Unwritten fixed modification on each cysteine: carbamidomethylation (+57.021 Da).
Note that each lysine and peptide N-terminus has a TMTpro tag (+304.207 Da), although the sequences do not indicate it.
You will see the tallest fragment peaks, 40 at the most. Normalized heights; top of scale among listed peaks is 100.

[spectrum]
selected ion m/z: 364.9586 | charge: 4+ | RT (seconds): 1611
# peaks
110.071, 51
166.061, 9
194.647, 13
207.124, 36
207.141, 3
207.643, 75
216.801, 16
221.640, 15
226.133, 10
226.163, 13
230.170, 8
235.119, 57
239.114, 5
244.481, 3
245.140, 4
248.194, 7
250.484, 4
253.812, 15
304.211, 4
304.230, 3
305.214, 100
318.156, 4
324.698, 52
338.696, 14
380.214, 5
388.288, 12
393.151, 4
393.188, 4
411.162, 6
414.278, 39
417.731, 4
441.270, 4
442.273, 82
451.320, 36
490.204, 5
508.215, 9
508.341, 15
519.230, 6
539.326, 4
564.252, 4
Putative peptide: HPHTGDGK (high)
Theoretical neutral mass: 1455.8080 Da; Error: -1.8 ppm; Matched intensity: 54%; Bonds covered: 6 of 7; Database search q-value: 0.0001; Source protein: Death-associated protein 1 (Dap, Q91XC8); Position in protein: 30-37; Organism: Mus musculus; Residues whose order the peaks leave open: T4-G5
Interpreted peaks:
110.07  immonium H
221.64  b1++
226.13  b3+++
226.16  y1++
305.21  cleaved tag
338.70  b3++
380.21  b4-H2O++
393.19  internal PHTG
411.16  internal HTGD
414.28  a1
417.73  b5++
442.27  b1
451.32  y1
508.22  internal PHTGD
508.34  y2
539.33  b2

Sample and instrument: Species sampled: Mus musculus. The sample: material: pancreas tissue; extract: phosphopeptide enrichment (Fe-NTA). Cleaved with trypsin. Which instrument and fragmentation? Orbitrap Fusion Lumos and HCD.